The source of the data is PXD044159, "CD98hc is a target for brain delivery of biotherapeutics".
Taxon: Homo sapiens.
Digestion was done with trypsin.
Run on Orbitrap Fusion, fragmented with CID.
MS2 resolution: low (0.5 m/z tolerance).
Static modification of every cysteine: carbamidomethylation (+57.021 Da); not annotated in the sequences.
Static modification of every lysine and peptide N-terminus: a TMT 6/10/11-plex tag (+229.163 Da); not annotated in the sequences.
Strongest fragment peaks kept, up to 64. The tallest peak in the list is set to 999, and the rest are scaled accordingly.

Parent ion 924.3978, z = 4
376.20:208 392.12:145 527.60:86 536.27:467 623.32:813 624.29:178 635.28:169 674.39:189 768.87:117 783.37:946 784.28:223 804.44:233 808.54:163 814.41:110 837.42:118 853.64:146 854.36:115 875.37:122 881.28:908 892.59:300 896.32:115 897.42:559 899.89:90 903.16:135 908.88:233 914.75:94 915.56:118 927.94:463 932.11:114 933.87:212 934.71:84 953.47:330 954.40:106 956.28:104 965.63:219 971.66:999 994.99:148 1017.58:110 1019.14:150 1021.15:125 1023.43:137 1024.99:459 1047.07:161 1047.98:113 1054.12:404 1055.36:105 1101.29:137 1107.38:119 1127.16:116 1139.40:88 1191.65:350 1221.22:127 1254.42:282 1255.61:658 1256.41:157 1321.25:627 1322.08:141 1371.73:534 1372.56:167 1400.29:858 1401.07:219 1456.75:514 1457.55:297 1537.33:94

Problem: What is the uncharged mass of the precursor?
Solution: 3693.562 Da, the result of (m/z minus 1.00728) times 4.

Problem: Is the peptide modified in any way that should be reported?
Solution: Negative.

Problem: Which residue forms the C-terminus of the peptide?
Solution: Residue: lysine (K).

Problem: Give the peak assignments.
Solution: 376.20 y1 +K; 536.27 y2 +C; 623.32 y3 +S; 783.37 y4 +C; 896.32 y5 +L; 953.47 y6 +G; 994.99 y14^2; 1221.22 y19^2; 814.41 y19^3; 635.28 b4; 1139.40 b8; 1254.42 b9 +D; 804.44 b13^2; 932.11 b15^2 +VR; 1047.07 b17^2 +DD; 1191.65 b19^2 +CE; 1255.61 b20^2 +Q; 1321.25 b21^2 +M; 1371.73 b22^2 +T; 1400.29 b23^2 +G; 1456.75 b24^2 +L; 1127.16 b18^2 or y27^3; 624.29 y3+i; 784.28 y4+i; 954.40 y6+i

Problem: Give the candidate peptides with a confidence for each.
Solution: SGCTPCSCDPQGAVRDDCEQMTGLCSCK
Reliability: 99%
Close rivals: nothing close

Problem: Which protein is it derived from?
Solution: Agrin (AGRN, O00468), residues 842 to 869.

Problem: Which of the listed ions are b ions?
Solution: b4, b8, b9, b13, b15, b17, b19, b20, b21, b22, b23 and b24.